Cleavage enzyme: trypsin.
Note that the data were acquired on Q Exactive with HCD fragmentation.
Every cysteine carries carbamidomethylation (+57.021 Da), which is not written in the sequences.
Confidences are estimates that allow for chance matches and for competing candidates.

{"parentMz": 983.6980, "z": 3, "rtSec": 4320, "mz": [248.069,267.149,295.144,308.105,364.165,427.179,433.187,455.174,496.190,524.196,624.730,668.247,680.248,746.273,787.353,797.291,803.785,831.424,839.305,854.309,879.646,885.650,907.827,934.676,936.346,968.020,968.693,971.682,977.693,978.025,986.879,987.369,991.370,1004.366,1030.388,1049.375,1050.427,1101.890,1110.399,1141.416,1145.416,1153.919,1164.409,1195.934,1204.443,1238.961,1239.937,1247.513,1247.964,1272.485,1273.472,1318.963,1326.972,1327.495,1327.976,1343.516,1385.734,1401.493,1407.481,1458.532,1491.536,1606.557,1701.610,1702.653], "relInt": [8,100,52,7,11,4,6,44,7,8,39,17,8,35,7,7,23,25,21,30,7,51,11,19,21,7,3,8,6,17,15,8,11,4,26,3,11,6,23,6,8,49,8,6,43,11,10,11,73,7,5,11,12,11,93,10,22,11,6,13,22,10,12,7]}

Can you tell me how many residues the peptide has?
26 residues long.

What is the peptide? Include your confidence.
FFCSTSCSTGHAN[Deamidated]NEPCHGEGSCGCK (prob. 99%)

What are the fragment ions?
248.07 -> internal-CS, 267.15 -> a2, 295.14 -> b2, 308.11 -> internal-FC, 364.17 -> y3, 427.18 -> a3, 455.17 -> b3, 496.19 -> y9^2, 524.20 -> y4, 624.73 -> y11^2, 668.25 -> y6, 680.25 -> y12-18^2, 746.27 -> y13^2, 797.29 -> y7, 803.79 -> y14^2, 839.31 -> y15^2, 854.31 -> y8, 885.65 -> y24^3, 907.83 -> y16^2, 934.68 -> y25^3, 936.35 -> y17^2, 977.69 -> precursor-18^3, 978.03 -> precursor-17^3, 986.88 -> y18^2, 991.37 -> y9, 1030.39 -> y19^2, 1101.89 -> y20-17^2, 1110.40 -> y20^2, 1141.42 -> b20^2, 1145.42 -> y21-17^2, 1153.92 -> y21^2, 1195.93 -> y22-17^2, 1204.44 -> y22^2, 1238.96 -> y23-18^2, 1247.96 -> y23^2, 1272.49 -> b11, 1318.96 -> y24-18^2, 1327.98 -> y24^2, 1343.52 -> b12, 1401.49 -> y25^2, 1458.53 -> b13, 1491.54 -> y13, 1606.56 -> y14, 1701.61 -> b15